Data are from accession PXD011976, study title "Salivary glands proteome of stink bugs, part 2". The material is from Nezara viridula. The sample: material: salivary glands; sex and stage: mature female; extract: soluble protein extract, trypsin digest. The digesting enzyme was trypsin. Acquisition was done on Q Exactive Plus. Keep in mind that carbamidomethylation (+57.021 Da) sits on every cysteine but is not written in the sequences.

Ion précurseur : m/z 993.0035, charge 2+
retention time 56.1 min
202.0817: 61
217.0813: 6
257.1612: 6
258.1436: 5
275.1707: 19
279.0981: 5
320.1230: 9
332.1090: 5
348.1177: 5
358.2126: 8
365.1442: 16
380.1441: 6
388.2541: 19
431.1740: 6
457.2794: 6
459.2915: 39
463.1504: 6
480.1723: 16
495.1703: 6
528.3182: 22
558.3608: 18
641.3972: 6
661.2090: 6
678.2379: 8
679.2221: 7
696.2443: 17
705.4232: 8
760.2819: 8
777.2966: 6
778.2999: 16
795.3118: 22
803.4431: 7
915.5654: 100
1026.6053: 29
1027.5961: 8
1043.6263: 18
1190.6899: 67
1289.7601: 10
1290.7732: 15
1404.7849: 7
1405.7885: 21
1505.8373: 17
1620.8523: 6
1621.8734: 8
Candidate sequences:
1. SNYDTDVFQPLFVAIQK (very high)
Molecular formula: C92H137N21O28
Calculated mass: 1983.9942 Da
Precursor error: -0.9 ppm
Bond coverage: 13 of 16
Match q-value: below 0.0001
Protein: Alanine--tRNA ligase (NEZAVI_LOCUS494, A0A9P0DY89)
Location: 253-269
Protein's organism: Nezara viridula
Neutral mass: 1983.992 Da
Residues whose order the peaks leave open: S1-N2, P10-L11, Q16-K17
Peak identities:
m/z 202.0817: b2
m/z 217.0813: internal DT
m/z 257.1612: y2-H2O
m/z 258.1436: y2-NH3
m/z 275.1707: y2
m/z 279.0981: internal YD
m/z 332.1090: internal DTD
m/z 348.1177: b3-NH3
m/z 358.2126: internal PLF
m/z 365.1442: b3
m/z 380.1441: internal YDT
m/z 388.2541: y3
m/z 431.1740: internal DTDV
m/z 457.2794: internal PLFV
m/z 459.2915: y4
m/z 463.1504: b4-NH3
m/z 480.1723: b4
m/z 495.1703: internal YDTD
m/z 528.3182: internal PLFVA
m/z 558.3608: y5
m/z 641.3972: internal PLFVAI
m/z 678.2379: b6-H2O
m/z 679.2221: b6-NH3
m/z 696.2443: b6
m/z 705.4232: y6
m/z 777.2966: b7-H2O
m/z 795.3118: b7
m/z 915.5654: y8
m/z 1026.6053: y9-NH3
m/z 1043.6263: y9
m/z 1190.6899: y10
m/z 1289.7601: y11
m/z 1290.7732: y11+i
m/z 1404.7849: y12
m/z 1505.8373: y13
m/z 1620.8523: y14